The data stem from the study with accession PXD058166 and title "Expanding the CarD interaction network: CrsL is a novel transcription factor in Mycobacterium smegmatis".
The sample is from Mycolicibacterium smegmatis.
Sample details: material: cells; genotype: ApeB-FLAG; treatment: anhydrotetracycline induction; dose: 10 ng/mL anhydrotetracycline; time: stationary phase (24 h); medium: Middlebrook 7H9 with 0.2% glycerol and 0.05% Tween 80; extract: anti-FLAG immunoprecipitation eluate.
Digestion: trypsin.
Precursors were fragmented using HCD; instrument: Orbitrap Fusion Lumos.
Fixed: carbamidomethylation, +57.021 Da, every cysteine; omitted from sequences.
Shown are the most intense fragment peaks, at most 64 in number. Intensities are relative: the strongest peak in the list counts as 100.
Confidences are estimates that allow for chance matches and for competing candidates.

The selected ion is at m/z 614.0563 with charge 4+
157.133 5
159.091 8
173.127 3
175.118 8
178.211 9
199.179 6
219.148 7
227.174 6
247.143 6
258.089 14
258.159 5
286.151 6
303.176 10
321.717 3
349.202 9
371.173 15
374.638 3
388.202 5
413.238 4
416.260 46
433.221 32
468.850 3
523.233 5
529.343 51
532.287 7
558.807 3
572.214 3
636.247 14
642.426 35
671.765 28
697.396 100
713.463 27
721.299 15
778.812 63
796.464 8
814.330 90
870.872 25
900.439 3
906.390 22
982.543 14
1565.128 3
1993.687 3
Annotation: 175.118 is y(1) +R, 303.176 is y(2) +Q, 416.260 is y(3) +L, 529.343 is y(4) +I, 642.426 is y(5) +L, 321.717 is y(5)(2+), 713.463 is y(6) +A, 572.214 is b(10)(2+), 636.247 is b(11)(2+) +Q, 671.765 is b(12)(2+) +A, 721.299 is b(13)(2+) +V, 778.812 is b(14)(2+) +D, 814.330 is b(15)(2+) +A, 870.872 is b(16)(2+) +L, 906.390 is b(17)(2+) +A, 286.151 is y(2)-NH3, 199.179 is internal LI-CO, 227.174 is internal LI
Top candidate: SAHTDYESHDQAVDALALILQR [99%]
PTMs: none | Chemical formula: C105H165N31O37 | Theoretical neutral mass: 2452.1983 Da | Explained intensity: 63% | Backbone bonds with an ion: 12 of 21 | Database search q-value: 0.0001 | Source protein: Alpha/beta hydrolase fold protein (MSMEI_3980, I7FP13) | Neutral mass: 2452.196 Da | Order not shown by the fragments: S1-D10
Probably co-isolated: VFWVPGGLPTR [z=2] - 247.143 is b(2), 433.221 is b(3), 532.287 is b(4), 697.396 is y(7), 796.464 is y(8), 982.543 is y(9)